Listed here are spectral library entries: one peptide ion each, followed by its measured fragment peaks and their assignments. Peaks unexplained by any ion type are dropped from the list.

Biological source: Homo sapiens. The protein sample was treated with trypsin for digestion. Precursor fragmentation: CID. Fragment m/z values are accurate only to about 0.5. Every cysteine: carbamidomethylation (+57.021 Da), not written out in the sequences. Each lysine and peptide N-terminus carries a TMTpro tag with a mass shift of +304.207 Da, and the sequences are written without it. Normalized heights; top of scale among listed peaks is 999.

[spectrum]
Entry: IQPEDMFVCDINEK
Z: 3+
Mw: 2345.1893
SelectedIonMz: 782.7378
Masse 418.40, Int. 127 "b1"
Masse 451.42, Int. 533 "y1"
Masse 452.43, Int. 134 "y1 isotope"
Masse 510.06, Int. 164 "b6^2+"
Masse 546.43, Int. 229 "b2"
Masse 562.44, Int. 90 "y2-H2O"
Masse 580.52, Int. 260 "y2"
Masse 581.41, Int. 108 "y2 isotope"
Masse 583.62, Int. 593 "b7^2+"
Masse 633.14, Int. 740 "b8^2+"
Masse 694.54, Int. 571 "y3"
Masse 695.54, Int. 174 "y3 isotope"
Masse 827.24, Int. 343 "b11^2+"
Masse 887.61, Int. 141 "b5"
Masse 922.67, Int. 129 "y5"
Masse 948.92, Int. 999 "b13^2+"
Masse 1018.69, Int. 255 "b6"
Masse 1019.72, Int. 110 "b6 isotope"
Masse 1065.76, Int. 122 "y6-NH3"
Masse 1082.78, Int. 169 "y6"
Masse 1165.84, Int. 214 "b7"
Masse 1166.79, Int. 165 "b7 isotope"
Match probability: 99%